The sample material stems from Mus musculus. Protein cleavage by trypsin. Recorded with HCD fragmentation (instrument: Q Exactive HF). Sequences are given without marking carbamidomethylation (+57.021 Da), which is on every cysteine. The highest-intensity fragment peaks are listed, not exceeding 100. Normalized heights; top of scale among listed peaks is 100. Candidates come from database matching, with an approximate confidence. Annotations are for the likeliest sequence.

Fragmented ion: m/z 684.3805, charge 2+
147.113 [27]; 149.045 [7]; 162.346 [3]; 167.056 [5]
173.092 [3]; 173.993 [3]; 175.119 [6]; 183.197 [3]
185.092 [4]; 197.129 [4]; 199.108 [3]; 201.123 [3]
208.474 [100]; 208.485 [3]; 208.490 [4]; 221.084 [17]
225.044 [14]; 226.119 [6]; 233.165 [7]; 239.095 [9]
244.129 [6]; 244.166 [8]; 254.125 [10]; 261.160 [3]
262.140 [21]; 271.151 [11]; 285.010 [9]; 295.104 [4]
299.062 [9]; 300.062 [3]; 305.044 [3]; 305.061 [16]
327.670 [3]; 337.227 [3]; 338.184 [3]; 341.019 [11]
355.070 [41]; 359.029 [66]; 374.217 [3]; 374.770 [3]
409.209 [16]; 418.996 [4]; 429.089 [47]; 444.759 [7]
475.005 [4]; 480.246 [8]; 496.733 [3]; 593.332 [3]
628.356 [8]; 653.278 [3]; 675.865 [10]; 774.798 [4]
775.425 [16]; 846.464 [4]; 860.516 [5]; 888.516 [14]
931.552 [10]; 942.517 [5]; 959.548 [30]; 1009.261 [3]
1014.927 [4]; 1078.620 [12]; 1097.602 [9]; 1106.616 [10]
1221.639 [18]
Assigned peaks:
m/z 147.113: y1+ +K
m/z 262.140: y2+ +D
m/z 409.209: y3+ +F
m/z 480.246: y4+ +A
m/z 593.332: y5+ +L
m/z 1097.602: y9+
m/z 271.151: b2+ +NR
m/z 628.356: b5+ +PFI
m/z 775.425: b6+ +F
m/z 888.516: b7+ +L
m/z 444.759: b7++
m/z 959.548: b8+ +A
m/z 1106.616: b9+ +F
m/z 1221.639: b10+ +D
m/z 244.129: y2-H2O+
m/z 254.125: b2-NH3+
m/z 942.517: b8-NH3+
m/z 860.516: a7+
m/z 931.552: a8+
m/z 1078.620: a9+
m/z 675.865: parent-NH3++
Top hit: NRPFIFLAFDK
Match probability: 0.99
Close rivals: -
Modifications: none
Molecular formula: C67H98N16O15
Calculated mass: 1366.7398 Da
Precursor mass error: +4.9 ppm
Share of listed intensity explained: 35%
Backbone bonds with an ion: 7 of 10
Taxon: Mus musculus
Neutral mass: 1366.746 Da
Stretches of unproven order: N1-R2, P3-I5